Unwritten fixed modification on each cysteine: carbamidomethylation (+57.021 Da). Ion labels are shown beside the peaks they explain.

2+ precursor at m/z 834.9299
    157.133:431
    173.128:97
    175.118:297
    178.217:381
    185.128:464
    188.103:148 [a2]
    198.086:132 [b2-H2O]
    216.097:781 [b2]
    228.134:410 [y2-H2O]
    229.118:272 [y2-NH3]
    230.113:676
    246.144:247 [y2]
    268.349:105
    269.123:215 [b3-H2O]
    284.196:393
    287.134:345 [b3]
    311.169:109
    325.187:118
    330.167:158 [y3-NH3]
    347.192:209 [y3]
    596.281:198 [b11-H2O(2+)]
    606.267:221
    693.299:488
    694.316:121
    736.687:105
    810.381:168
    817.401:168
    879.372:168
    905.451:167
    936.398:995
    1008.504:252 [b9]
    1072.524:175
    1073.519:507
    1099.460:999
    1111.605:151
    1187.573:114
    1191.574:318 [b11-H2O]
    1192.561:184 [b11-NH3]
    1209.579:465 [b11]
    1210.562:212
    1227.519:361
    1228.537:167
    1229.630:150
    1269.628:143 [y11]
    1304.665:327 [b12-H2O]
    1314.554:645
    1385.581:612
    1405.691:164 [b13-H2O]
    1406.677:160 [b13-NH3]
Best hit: NTALETLHQNSITQV
ID confidence: very high
Close rivals: n/a
PTMs: none
Monoisotopic mass: 1667.8479 Da
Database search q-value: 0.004
From protein: Actin-related protein 2/3 complex subunit 1A (ARPC1A, Q92747)
Location: 316-330
Protein's organism: Homo sapiens
Order not shown by the fragments: N1-T2, E5-Q9, N10-S11, Q14-V15

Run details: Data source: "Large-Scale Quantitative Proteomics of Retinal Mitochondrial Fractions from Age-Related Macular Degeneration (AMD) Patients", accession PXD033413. The biological material was derived from Homo sapiens. Experimental condition: material: retinal pigment epithelium, organelle-enriched fraction; clinical group: early AMD (Minnesota Grading System stage 2). Proteolytic enzyme: trypsin. Data acquired on Orbitrap Fusion Lumos.